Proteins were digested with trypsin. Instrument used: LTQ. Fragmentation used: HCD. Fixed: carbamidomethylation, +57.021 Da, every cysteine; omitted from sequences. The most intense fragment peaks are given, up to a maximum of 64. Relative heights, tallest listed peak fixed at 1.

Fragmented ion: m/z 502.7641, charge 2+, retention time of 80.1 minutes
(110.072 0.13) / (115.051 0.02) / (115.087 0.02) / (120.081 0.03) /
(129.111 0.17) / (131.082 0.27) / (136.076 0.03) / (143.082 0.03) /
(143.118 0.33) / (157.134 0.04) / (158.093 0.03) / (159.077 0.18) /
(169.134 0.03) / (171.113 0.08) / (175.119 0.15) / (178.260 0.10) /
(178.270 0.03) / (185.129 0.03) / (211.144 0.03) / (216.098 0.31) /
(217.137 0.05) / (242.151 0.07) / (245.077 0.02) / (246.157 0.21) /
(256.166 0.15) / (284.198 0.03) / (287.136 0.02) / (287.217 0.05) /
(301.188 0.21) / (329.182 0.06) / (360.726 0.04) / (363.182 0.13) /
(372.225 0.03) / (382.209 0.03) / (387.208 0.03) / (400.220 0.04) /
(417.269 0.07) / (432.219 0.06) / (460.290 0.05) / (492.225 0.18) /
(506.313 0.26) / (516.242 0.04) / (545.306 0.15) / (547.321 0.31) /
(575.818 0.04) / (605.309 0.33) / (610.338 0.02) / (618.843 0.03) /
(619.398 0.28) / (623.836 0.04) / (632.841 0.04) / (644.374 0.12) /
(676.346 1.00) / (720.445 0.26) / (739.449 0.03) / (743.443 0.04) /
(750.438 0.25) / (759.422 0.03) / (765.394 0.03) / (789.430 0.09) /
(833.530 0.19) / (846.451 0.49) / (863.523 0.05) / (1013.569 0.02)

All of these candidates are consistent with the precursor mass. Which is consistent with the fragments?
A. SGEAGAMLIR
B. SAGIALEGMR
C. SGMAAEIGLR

Option: B; peptide: SAGIALEGMR. Compare the matched b and y ions: 1 for A, 11 for B and 1 for C.

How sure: 99%
Ion assignments: 175.119 is y1 +R, 363.182 is y3 +GM, 492.225 is y4 +E, 605.309 is y5 +L, 676.346 is y6 +A, 789.430 is y7 +I, 846.451 is y8 +G, 159.077 is b2 +SA, 216.098 is b3 +G, 329.182 is b4 +I, 400.220 is b5 +A, 158.093 is y1-NH3, 382.209 is b5-H2O, 131.082 is a2, 301.188 is a4, 372.225 is a5, 143.118 is internal GI-CO, 157.134 is internal IA-CO, 171.113 is internal GI, 185.129 is internal IA, 242.151 is internal AGI